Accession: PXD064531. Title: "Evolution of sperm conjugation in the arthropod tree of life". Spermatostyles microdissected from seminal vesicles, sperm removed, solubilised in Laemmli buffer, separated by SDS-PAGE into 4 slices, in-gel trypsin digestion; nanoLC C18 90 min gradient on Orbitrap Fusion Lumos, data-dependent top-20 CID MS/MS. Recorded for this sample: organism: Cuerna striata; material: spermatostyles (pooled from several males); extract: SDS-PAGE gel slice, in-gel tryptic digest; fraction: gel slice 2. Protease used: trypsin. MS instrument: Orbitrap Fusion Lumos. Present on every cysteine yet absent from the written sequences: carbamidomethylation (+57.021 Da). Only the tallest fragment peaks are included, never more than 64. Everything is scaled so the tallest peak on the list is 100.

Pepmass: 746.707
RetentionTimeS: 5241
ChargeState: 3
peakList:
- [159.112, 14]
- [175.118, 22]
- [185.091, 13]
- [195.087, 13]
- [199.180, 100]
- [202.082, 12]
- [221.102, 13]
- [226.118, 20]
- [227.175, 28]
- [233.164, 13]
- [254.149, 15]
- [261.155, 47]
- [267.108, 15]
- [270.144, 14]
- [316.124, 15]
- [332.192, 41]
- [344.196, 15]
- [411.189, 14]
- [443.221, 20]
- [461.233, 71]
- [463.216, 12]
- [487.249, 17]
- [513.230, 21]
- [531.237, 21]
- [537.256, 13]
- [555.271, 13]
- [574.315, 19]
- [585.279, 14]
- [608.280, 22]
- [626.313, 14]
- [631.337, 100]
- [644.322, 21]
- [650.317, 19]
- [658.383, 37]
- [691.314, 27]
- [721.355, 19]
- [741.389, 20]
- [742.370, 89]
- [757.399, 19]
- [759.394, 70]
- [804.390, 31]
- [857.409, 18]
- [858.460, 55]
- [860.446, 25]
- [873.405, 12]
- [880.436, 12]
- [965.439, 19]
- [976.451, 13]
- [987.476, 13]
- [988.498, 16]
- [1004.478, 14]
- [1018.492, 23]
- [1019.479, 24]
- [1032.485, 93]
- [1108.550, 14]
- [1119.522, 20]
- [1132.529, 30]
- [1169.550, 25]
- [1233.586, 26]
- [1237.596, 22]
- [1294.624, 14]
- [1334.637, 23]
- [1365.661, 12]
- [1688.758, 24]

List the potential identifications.
LIGDSSLAFTTNCVQGIEANK
Certainty: highly likely
Also possible: none found

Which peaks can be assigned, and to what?
a2 (199.180), b2 (227.175), y2 (261.155), y3 (332.192), y4-H2O (443.221), y4 (461.233), b6-H2O (555.271), y5 (574.315), y11-H2O++ (608.280), y6 (631.337), y7-H2O (741.389), y7-NH3 (742.370), b8 (757.399), y7 (759.394), y8 (858.460), y9 (1018.492), y10 (1132.529), y11 (1233.586), y12 (1334.637)